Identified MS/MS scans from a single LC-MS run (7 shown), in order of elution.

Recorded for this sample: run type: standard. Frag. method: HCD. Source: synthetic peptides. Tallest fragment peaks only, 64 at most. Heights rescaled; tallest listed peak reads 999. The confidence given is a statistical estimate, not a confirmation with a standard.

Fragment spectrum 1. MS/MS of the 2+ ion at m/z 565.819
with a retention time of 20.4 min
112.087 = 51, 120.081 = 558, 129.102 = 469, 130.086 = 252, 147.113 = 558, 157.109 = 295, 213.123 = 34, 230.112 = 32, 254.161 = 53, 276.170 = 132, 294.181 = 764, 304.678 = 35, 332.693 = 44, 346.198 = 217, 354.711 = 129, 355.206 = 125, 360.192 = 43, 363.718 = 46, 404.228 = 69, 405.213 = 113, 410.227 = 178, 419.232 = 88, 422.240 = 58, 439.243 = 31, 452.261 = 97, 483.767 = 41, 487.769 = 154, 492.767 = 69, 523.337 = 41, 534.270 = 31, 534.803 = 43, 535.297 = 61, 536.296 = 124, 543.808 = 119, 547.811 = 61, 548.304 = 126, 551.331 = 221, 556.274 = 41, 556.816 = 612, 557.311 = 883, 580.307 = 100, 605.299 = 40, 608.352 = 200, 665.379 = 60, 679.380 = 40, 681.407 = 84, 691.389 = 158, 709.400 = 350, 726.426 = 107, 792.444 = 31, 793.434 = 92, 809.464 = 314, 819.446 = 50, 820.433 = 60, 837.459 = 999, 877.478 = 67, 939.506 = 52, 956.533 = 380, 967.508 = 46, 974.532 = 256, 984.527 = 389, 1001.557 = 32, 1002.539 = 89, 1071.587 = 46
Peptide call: RPPTVGTQFK
Confidence: 0.99
Modifications: none
Share of listed intensity explained: 84%
Peak assignments: 112.087 = Imm-R-NH3; 120.081 = Imm-F; 129.102 = y1-H2O; 130.086 = y1-NH3; 147.113 = y1; 230.112 = internal-TQ; 254.161 = b2; 276.170 = b5++; 294.181 = y2; 304.678 = b6++; 346.198 = b7-H2O++; 355.206 = b7++; 404.228 = y3-H2O; 405.213 = y3-NH3; 410.227 = b8-H2O++; 419.232 = b8++; 422.240 = y3; 439.243 = y8++; 452.261 = b4; 483.767 = b9-H2O++; 487.769 = y9++; 492.767 = b9++; 523.337 = a5; 551.331 = b5; 556.816 = prec-H2O++; 557.311 = prec-NH3++; 580.307 = y5; 608.352 = b6; 679.380 = y6; 681.407 = a7; 691.389 = b7-H2O; 709.400 = b7; 809.464 = a8; 819.446 = b8-H2O; 820.433 = b8-NH3; 837.459 = b8; 877.478 = y8; 956.533 = a9; 967.508 = b9-NH3; 974.532 = y9; 984.527 = b9

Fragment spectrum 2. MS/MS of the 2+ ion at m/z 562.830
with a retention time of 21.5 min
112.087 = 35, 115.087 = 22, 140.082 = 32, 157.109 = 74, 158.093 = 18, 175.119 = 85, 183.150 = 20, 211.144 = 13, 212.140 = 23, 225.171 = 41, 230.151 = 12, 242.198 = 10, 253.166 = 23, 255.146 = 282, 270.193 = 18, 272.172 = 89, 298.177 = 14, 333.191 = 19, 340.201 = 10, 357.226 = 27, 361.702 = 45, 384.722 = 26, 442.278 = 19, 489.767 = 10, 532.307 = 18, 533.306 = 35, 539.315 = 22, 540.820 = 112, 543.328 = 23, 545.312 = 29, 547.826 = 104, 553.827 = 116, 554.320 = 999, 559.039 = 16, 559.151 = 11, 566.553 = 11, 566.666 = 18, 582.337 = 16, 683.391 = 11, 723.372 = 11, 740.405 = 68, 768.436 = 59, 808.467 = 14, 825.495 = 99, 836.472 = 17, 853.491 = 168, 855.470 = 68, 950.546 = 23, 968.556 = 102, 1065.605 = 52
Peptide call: RLSPQTGIPR
Confidence: 0.99
Modifications: none
Share of listed intensity explained: 81%
Peak assignments: 112.087 = Imm-R-NH3; 157.109 = y1-H2O; 158.093 = y1-NH3; 175.119 = y1; 183.150 = internal-IP-CO; 211.144 = internal-IP; 242.198 = a2; 253.166 = b2-NH3; 255.146 = y2-NH3; 270.193 = b2; 272.172 = y2; 298.177 = internal-LSP; 333.191 = b6-H2O++; 340.201 = b3-NH3; 357.226 = b3; 361.702 = b7-H2O++; 384.722 = y7++; 442.278 = y4; 543.328 = y5; 553.827 = prec-H2O++; 554.320 = prec-NH3++; 582.337 = b5; 683.391 = b6; 740.405 = b7; 768.436 = y7; 825.495 = a8; 853.491 = b8; 855.470 = y8; 950.546 = b9; 968.556 = y9

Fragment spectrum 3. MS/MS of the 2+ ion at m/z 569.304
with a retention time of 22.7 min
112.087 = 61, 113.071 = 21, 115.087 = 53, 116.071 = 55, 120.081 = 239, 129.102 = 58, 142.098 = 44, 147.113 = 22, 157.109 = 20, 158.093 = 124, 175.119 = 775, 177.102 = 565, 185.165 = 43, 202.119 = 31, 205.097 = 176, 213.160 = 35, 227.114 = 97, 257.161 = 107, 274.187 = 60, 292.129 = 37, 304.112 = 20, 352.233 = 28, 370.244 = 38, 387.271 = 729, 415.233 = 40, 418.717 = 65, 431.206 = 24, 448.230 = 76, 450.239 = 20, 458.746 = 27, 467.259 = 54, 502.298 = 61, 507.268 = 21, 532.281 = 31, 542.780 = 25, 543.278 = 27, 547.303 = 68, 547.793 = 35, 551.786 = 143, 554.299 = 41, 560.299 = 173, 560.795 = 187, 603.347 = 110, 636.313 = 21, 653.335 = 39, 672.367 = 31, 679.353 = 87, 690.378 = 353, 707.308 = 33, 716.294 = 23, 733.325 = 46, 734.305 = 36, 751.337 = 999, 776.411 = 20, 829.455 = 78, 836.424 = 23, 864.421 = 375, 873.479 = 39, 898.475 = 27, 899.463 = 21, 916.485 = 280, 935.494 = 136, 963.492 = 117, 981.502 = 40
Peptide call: GFSRSTDLVR
Confidence: 0.99
Modifications: none
Share of listed intensity explained: 84%
Peak assignments: 112.087 = Imm-R-NH3; 120.081 = Imm-F; 157.109 = y1-H2O; 158.093 = y1-NH3; 175.119 = y1; 177.102 = a2; 185.165 = internal-LV-CO; 205.097 = b2; 213.160 = internal-LV; 257.161 = y2-NH3; 274.187 = y2; 292.129 = b3; 304.112 = internal-STD; 370.244 = y3-NH3; 387.271 = y3; 415.233 = y7-NH3++; 431.206 = b4-NH3; 448.230 = b4; 458.746 = y8-NH3++; 467.259 = y8++; 502.298 = y4; 532.281 = y9-NH3++; 560.299 = prec-H2O++; 560.795 = prec-NH3++; 603.347 = y5; 636.313 = b6; 672.367 = y6-H2O; 690.378 = y6; 733.325 = b7-H2O; 734.305 = b7-NH3; 751.337 = b7; 829.455 = y7-NH3; 836.424 = a8; 864.421 = b8; 916.485 = y8-NH3; 935.494 = a9; 963.492 = b9

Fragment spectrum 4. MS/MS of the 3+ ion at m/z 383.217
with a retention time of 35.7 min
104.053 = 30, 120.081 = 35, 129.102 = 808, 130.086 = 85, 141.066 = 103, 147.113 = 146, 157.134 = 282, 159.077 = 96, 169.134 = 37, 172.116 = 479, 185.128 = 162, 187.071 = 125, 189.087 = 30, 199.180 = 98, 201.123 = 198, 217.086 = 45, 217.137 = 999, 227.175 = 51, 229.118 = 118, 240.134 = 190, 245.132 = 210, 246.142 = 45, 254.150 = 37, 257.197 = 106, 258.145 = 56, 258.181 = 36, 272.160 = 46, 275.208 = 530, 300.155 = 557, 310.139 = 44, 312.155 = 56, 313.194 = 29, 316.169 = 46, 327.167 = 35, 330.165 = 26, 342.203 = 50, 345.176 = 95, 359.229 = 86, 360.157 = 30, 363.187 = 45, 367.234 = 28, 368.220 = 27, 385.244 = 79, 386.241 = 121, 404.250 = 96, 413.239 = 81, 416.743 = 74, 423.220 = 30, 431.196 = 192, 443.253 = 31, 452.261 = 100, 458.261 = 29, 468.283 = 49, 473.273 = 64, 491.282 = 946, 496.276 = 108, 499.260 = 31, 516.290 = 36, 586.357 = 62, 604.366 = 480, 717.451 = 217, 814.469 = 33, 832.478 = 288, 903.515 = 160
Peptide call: MLADLLSEKK
Confidence: 0.99
Modifications: none
Share of listed intensity explained: 86%
Peak assignments: 104.053 = Imm-M; 129.102 = y1-H2O; 130.086 = y1-NH3; 147.113 = y1; 157.134 = internal-LA-CO; 159.077 = internal-AD-CO; 185.128 = internal-LA; 187.071 = internal-AD; 199.180 = internal-LL-CO; 201.123 = internal-LS; 217.137 = a2; 227.175 = internal-LL; 229.118 = internal-DL; 240.134 = internal-EK-H2O; 245.132 = b2; 246.142 = y4++; 257.197 = y2-H2O; 258.145 = internal-EK; 258.181 = y2-NH3; 275.208 = y2; 300.155 = internal-LAD; 312.155 = internal-LSE-H2O; 316.169 = b3; 327.167 = internal-SEK-H2O; 330.165 = internal-LSE; 342.203 = internal-DLL; 345.176 = internal-SEK; 359.229 = y6++; 386.241 = y3-H2O; 404.250 = y3; 413.239 = internal-LADL; 416.743 = y7++; 431.196 = b4; 443.253 = y8-H2O++; 452.261 = y8++; 458.261 = internal-LSEK; 473.273 = y4-H2O; 491.282 = y4; 586.357 = y5-H2O; 604.366 = y5; 717.451 = y6; 814.469 = y7-H2O; 832.478 = y7; 903.515 = y8

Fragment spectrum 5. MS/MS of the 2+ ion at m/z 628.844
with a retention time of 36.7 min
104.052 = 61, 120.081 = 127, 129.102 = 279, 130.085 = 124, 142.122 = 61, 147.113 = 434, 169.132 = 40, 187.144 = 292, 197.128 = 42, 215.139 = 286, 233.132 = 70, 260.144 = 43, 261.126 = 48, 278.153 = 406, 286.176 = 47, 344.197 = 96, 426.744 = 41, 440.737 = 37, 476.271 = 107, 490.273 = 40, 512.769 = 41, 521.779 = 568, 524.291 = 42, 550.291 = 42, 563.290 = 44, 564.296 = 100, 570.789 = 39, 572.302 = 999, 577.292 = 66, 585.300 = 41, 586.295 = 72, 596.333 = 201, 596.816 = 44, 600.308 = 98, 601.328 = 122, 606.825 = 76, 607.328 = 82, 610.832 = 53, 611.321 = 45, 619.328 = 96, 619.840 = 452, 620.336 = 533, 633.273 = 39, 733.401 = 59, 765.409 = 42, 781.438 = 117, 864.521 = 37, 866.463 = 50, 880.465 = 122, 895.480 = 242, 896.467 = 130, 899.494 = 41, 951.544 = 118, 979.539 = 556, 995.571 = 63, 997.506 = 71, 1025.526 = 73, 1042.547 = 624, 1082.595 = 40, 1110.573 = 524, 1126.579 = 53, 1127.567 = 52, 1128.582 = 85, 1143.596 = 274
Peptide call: ITFNTRFVMK
Confidence: 0.99
Modifications: none
Share of listed intensity explained: 79%
Peak assignments: 104.052 = Imm-M; 120.081 = Imm-F; 129.102 = y1-H2O; 130.085 = y1-NH3; 147.113 = y1; 187.144 = a2; 197.128 = b2-H2O; 215.139 = b2; 260.144 = y2-H2O; 261.126 = y2-NH3; 278.153 = y2; 344.197 = b3-H2O; 440.737 = b7++; 490.273 = b8++; 512.769 = y8-H2O++; 521.779 = y8++; 524.291 = y4; 563.290 = y9-H2O++; 572.302 = y9++; 577.292 = b5; 619.840 = prec-H2O++; 620.336 = prec-NH3++; 733.401 = b6; 781.438 = y6; 880.465 = b7; 895.480 = y7; 951.544 = a8; 979.539 = b8; 1025.526 = y8-NH3; 1042.547 = y8; 1110.573 = b9; 1126.579 = y9-NH3; 1143.596 = y9

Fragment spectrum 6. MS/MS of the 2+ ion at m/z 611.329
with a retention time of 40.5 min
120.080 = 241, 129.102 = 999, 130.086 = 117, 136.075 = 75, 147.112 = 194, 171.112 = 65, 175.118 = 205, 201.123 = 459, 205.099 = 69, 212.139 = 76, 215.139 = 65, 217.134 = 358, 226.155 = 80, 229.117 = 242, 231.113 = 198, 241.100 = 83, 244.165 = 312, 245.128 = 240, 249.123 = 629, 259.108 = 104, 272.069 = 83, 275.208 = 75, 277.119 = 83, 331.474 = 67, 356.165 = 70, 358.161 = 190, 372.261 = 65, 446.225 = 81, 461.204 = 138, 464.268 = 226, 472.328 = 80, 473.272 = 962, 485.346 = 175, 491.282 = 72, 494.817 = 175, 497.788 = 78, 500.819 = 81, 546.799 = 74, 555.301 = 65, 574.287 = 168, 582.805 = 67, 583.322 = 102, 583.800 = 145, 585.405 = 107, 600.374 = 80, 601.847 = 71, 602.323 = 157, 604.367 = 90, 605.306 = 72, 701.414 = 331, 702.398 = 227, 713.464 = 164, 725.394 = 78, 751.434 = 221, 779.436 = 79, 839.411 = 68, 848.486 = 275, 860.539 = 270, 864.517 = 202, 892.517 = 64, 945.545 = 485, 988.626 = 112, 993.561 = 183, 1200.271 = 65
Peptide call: EFPFTDLKPK
Confidence: 0.99
Modifications: none
Share of listed intensity explained: 52%
Peak assignments: 120.080 = Imm-F; 129.102 = y1-H2O; 130.086 = y1-NH3; 147.112 = y1; 226.155 = y2-H2O; 244.165 = y2; 249.123 = a2; 259.108 = b2-H2O; 277.119 = b2; 356.165 = b3-H2O; 372.261 = y3; 461.204 = internal-PFTD; 464.268 = y8-H2O++; 473.272 = y8++; 485.346 = y4; 546.799 = y9++; 574.287 = internal-PFTDL; 600.374 = y5; 602.323 = prec-H2O++; 701.414 = y6; 848.486 = y7; 945.545 = y8

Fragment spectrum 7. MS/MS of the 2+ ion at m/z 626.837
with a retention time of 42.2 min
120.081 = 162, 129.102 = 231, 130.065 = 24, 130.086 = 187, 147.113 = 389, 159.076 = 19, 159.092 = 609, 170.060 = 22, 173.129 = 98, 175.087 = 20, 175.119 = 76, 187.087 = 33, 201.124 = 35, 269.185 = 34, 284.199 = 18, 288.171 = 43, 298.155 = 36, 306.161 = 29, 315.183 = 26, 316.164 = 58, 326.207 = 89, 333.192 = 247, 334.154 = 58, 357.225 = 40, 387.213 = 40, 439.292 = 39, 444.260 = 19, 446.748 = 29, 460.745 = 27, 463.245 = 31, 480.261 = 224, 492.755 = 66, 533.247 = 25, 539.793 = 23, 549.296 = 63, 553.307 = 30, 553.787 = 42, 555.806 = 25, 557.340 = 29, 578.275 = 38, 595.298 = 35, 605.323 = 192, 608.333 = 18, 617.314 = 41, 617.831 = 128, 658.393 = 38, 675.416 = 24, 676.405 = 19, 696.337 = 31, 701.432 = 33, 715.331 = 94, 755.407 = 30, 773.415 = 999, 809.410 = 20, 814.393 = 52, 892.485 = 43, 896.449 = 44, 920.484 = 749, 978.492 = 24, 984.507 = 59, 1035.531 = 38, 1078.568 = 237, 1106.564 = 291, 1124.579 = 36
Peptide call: SIRSITDFWK
Confidence: 0.99
Modifications: none
Share of listed intensity explained: 78%
Peak assignments: 120.081 = Imm-F; 129.102 = y1-H2O; 130.086 = y1-NH3; 147.113 = y1; 159.092 = Imm-W; 173.129 = a2; 201.124 = b2; 306.161 = internal-FW-CO; 315.183 = y2-H2O; 316.164 = y2-NH3; 333.192 = y2; 334.154 = internal-FW; 357.225 = b3; 387.213 = b7++; 444.260 = b4; 460.745 = b8++; 480.261 = y3; 553.787 = b9++; 557.340 = b5; 617.831 = prec-H2O++; 658.393 = b6; 696.337 = y5; 755.407 = b7-H2O; 773.415 = b7; 892.485 = a8; 896.449 = y7; 920.484 = b8; 1035.531 = y8-NH3; 1078.568 = a9; 1106.564 = b9